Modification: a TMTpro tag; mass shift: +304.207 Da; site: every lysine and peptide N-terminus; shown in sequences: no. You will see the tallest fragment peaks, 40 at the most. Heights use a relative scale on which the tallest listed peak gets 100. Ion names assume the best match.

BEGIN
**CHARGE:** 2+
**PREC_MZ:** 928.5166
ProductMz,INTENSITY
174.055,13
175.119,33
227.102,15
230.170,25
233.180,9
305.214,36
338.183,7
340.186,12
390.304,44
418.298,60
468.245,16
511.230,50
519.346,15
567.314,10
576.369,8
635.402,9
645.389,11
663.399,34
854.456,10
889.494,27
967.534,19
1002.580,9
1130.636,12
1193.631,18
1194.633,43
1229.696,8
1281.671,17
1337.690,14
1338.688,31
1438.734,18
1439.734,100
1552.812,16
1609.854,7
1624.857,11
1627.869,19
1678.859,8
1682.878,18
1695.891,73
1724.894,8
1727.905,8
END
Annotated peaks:
mz,ion
418.298,b1
511.230,y3-17
390.304,a1
305.214,intact tag
663.399,b4
175.119,y1
889.494,b6
967.534,y7
1438.734,y12
1193.631,y9
468.245,PEIQ internal
227.102,PE internal
519.346,b2
1337.690,y11
340.186,PEI internal
1130.636,b8
645.389,b4-18
854.456,y6
567.314,PEIQV internal
1002.580,b7
635.402,a4
1229.696,b9
576.369,b3
338.183,y2
Peptide candidates:
1. ITGSPEIQVVW[Trp->Kynurenin]YR: 0.90
Chemical formula: C79[13C]7H135N19[15N]2O24
Calculated mass: 1855.0164 Da
Mass error: +1.2 ppm
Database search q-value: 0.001
Protein's organism: Mus musculus

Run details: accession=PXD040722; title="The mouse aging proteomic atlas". The sample is from Mus musculus. The sample: strain: C57BL/6J; genotype: wild type; mixed in run: ages 6, 15, 24 and 30 months. The proteins had been digested by trypsin. These spectra were measured on Orbitrap Fusion Lumos.